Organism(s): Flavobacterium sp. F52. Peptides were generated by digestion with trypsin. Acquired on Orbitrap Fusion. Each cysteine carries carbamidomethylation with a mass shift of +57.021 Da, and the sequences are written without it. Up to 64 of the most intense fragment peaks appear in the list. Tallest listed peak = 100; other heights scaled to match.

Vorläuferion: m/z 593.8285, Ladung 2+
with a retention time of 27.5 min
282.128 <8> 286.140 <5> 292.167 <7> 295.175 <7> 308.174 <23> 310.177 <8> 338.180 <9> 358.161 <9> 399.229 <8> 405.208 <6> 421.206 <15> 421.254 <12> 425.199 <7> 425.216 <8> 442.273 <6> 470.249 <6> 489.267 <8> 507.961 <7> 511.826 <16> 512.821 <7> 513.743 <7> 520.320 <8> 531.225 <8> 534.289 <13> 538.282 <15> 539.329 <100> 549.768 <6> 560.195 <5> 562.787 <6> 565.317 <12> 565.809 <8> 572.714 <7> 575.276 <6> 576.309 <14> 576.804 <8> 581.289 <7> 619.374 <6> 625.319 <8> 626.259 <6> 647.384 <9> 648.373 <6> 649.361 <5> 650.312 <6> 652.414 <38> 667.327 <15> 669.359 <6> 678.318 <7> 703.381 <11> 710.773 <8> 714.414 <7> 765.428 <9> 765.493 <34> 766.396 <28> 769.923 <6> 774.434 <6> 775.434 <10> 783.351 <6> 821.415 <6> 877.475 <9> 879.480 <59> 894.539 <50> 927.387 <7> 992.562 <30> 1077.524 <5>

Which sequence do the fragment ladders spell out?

Neutral precursor mass: 1185.642 Da, from m/z 593.8285 at charge 2+.

The y-ion series, read from the C-terminus, with a start of 19.018 (water plus a proton):
y2 310.177: +291.159 = a gap that may be K + Y (this step gives no order)
y3 425.199: +115.022 = D
y4 538.282: +113.083 = L/I
y5 667.327: +129.045 = E
y6 766.396: +99.069 = V
y7 879.480: +113.084 = L/I
y8 992.562: +113.082 = L/I
Difference between MH+ and the last y ion: 194.09 = a gap that may be G + H, or P + P (this step gives no order)

b-ion series, N-terminus onward, starting at 1.007 (a proton):
b(n) 308.174: +307.167 = unidentified residues
b(n) 421.254: +113.080 = L/I
b(n) 520.320: +99.066 = V
b(n) 649.361: +129.041 = E
b(n) 877.475: +228.114 = a gap that may be D + L/I, or E + V (this step gives no order)
Step from the last b ion to MH+ less water: 291.16 = a gap that may be K + Y (this step gives no order)

Result: {194.09}LLVELD{291.159}, incomplete where a mass is shown. I and L are not distinguished.

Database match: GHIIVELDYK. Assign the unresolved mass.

194.09: GH, 194.080 by calculation
291.159: YK, 291.158 by calculation
The peptide's calculated mass is 1185.639 Da.

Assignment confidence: confident
Assignments: 879.480 (y7) | 992.562 (y8) | 766.396 (y6) | 308.174 (b3) | 667.327 (y5) | 538.282 (y4) | 565.317 (y9++) | 421.254 (b4) | 877.475 (b8) | 358.161 (int ELD) | 520.320 (b5) | 310.177 (y2) | 425.199 (y3) | 650.312 (y5-NH3) | 649.361 (b6)
Likely co-fragmented peptide: YKELLPPGIR/2 at m/z 593.35, with 421.206 (b3) | 442.273 (y4) | 534.289 (b4) | 539.329 (y5) | 652.414 (y6) | 765.493 (y7) | 894.539 (y8)